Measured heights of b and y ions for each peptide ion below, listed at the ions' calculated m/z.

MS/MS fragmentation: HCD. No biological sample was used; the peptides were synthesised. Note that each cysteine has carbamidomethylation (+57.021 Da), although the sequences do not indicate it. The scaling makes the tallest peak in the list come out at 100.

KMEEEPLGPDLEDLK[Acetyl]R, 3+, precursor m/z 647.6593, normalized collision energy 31
1. 702.38 100 y5
2. 573.34 91 y4
3. 857.41 52 b7
4. 815.46 50 y6
5. 514.27 48 y8^2+
6. 647.27 46 b5
7. 930.49 43 y7
8. 458.31 41 y3
9. 914.43 41 b8
10. 1126.51 37 b10
11. 1084.56 34 y9
12. 647.85 27 y11^2+
13. 1027.54 26 y8
14. 345.22 23 y2
15. 175.12 22 y1
16. 744.32 16 b6
17. 542.79 15 y9^2+
18. 372.67 3 b6^2+
19. 389.19 3 b3
20. 1239.59 3 b11
21. 260.14 2 b2
22. 518.23 2 b4
23. 563.76 2 b10^2+
24. 599.33 2 y10^2+

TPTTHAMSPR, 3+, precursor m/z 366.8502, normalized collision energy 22
1. 499.25 100 y9^2+
2. 450.72 72 y8^2+
3. 490.24 32 y4
4. 561.28 24 y5
5. 349.67 22 y6^2+
6. 359.20 20 y3
7. 400.20 16 y7^2+
8. 199.11 10 b2
9. 698.34 8 y6
10. 269.63 6 b5^2+
11. 272.17 4 y2
12. 281.14 4 y5^2+
13. 305.15 4 b6^2+
14. 799.39 4 y7
15. 175.12 2 y1
16. 538.26 2 b5

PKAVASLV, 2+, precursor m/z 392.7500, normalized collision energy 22
1. 667.41 100 b7
2. 118.09 62 y1
3. 334.21 60 b7^2+
4. 554.33 37 b6
5. 231.17 19 y2
6. 467.30 11 b5
7. 396.26 9 b4
8. 226.15 5 b2
9. 389.24 4 y4
10. 687.44 4 y7
11. 277.67 3 b6^2+
12. 318.20 3 y3
13. 297.19 2 b3

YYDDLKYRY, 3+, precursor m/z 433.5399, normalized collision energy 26
1. 568.27 100 y8^2+
2. 486.74 44 y7^2+
3. 371.72 27 y5^2+
4. 501.25 20 y3
5. 629.34 10 y4
6. 429.23 9 y6^2+
7. 327.13 4 b2
8. 557.19 4 b4
9. 742.42 4 y5
10. 315.17 3 y4^2+
11. 857.45 3 y6
12. 182.08 2 y1
13. 338.18 2 y2
14. 442.16 2 b3
15. 559.27 2 b8^2+
16. 972.48 2 y7